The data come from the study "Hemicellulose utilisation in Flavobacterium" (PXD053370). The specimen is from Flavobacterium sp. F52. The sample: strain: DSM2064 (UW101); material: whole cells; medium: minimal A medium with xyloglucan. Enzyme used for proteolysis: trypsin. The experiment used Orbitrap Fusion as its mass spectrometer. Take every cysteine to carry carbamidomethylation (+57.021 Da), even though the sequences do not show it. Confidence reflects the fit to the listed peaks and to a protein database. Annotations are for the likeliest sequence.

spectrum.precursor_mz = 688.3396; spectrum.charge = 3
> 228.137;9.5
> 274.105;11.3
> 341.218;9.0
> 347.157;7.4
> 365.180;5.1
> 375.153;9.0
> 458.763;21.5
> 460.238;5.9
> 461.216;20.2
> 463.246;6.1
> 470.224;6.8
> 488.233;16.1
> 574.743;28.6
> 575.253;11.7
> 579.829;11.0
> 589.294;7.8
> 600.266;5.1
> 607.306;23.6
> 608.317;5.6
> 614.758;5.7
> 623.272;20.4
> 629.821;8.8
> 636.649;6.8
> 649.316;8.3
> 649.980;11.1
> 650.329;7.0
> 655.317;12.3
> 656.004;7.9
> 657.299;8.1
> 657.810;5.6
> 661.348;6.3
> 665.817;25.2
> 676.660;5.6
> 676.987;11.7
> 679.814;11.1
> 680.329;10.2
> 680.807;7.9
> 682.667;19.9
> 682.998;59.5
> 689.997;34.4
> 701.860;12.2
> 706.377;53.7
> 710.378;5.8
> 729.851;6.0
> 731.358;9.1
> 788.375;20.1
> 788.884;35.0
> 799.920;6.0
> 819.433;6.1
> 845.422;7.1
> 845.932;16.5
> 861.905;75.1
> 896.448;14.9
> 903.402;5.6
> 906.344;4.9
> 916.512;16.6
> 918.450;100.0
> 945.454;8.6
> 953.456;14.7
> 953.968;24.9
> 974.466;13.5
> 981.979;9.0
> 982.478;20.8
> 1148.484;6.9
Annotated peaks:
461.216 → y4
629.821 → y11^2
680.329 → y12^2
788.375 → y14^2
861.905 → y15^2
918.450 → y16^2
982.478 → y17^2
655.317 → y17^3
228.137 → b2
341.218 → b3
682.667 → p-17^3
Peptide candidates: {"VQIFDTTLRDGEQVPGCK": "90%"}
Mods: only the fixed ones; Calculated monoisotopic mass: 2062.0153 Da; Mass error: -8.9 ppm; Bonds covered: 7 of 17; Stretches of unproven order: D5-T6, L8-V14, P15-K18